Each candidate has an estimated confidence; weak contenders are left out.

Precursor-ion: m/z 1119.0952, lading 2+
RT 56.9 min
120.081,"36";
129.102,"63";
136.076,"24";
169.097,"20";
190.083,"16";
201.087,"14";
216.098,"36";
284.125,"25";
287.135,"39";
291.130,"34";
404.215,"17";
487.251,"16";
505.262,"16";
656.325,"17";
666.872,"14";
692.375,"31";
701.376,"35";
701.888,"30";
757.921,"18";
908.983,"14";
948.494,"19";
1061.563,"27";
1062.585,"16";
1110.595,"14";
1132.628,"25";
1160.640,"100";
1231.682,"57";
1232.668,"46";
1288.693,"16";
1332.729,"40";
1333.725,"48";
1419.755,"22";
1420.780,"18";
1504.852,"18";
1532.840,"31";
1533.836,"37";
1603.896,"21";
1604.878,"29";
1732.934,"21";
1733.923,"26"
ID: TNALSYAARLVATSIAETLTNG, 0.99
Modified residues: none; Molecular formula: C96H161N27O34; Mass error: +2.6 ppm; Explained intensity: 68%; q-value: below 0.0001; Protein match: Lipopolysaccharide-assembly (Amuc_0609, B2UPG9); Protein positions: 150-171; Stretches of unproven order: T1-N2, L4-S5, Y6-R9, N21-G22
Identified fragments:
- imm. Y, 136.076
- y2+, 190.083
- int(AE), 201.087
- b2+, 216.098
- b3+, 287.135
- y3+, 291.130
- y4+, 404.215
- b5+, 487.251
- y5+, 505.262
- b13++, 666.872
- b14-H2O++, 701.376
- b15-H2O++, 757.921
- b18-NH3++, 908.983
- b9+, 948.494
- b10+, 1061.563
- precursor-NH3++, 1110.595
- b11+, 1160.640
- b12+, 1231.682
- b13+, 1332.729
- b13+ 13C, 1333.725
- b14+, 1419.755
- a15+, 1504.852
- b15+, 1532.840
- b15+ 13C, 1533.836
- b16+, 1603.896
- b17+, 1732.934
- y17-NH3+, 1733.923

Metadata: The analysed material came from Akkermansia muciniphila ATCC BAA-835. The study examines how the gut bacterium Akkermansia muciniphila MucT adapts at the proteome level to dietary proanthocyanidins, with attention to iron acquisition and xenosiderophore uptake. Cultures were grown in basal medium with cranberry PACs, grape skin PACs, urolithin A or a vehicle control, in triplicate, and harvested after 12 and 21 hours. Conditions of this sample: strain: MucT (ATCC BAA-835); material: cells; medium: basal medium; treatment: vehicle control; time: 21 h. The proteins were cleaved with trypsin. The peptide ions were fragmented by HCD; the mass spectrometer was Orbitrap Exploris 480.